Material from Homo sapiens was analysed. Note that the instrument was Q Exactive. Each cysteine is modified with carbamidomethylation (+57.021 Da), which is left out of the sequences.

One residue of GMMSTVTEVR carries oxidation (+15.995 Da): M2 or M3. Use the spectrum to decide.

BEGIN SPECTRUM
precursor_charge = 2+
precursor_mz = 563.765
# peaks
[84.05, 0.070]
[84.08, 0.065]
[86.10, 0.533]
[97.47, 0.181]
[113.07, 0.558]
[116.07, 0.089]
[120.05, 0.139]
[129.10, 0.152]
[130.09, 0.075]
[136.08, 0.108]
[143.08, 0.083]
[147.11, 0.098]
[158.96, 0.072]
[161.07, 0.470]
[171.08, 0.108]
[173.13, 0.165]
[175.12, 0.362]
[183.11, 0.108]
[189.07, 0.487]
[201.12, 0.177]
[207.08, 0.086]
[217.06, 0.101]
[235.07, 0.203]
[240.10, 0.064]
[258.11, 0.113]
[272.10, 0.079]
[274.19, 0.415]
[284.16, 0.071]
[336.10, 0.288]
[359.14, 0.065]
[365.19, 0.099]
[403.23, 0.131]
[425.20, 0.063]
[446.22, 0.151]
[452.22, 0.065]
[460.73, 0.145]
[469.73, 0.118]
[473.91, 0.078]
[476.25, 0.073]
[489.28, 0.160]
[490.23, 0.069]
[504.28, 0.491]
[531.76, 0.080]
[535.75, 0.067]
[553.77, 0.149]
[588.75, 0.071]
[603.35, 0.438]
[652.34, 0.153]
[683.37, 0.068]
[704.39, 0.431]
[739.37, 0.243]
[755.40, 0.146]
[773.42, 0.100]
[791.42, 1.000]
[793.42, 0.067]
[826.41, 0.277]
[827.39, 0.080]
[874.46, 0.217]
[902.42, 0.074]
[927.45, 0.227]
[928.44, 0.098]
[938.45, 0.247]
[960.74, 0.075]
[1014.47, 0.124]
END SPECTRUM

With the modification on M3 there is a fit to b2 at 189.07, y8++ at 469.73 and y8 at 938.45; with it on M2 there is not. M3 is the modified position, so the peptide reads GMM[Oxidation]STVTEVR.

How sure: very high, 99%
Fragment ions:
84.05  imm. E-H2O
161.07  a2
173.13  internal TV-CO
175.12  y1
183.11  internal TV-H2O
189.07  b2
201.12  internal TV
207.08  internal M[Oxidation]S-CO
217.06  internal M[Oxidation]S-H2O
235.07  internal M[Oxidation]S
272.10  b3-CH4SO
274.19  y2
336.10  b3
359.14  b4-CH4SO
403.23  y3
460.73  y8-H2O++
469.73  y8++
504.28  y4
531.76  prec-CH4SO++
603.35  y5
704.39  y6
773.42  y7-H2O
791.42  y7
874.46  y8-CH4SO
938.45  y8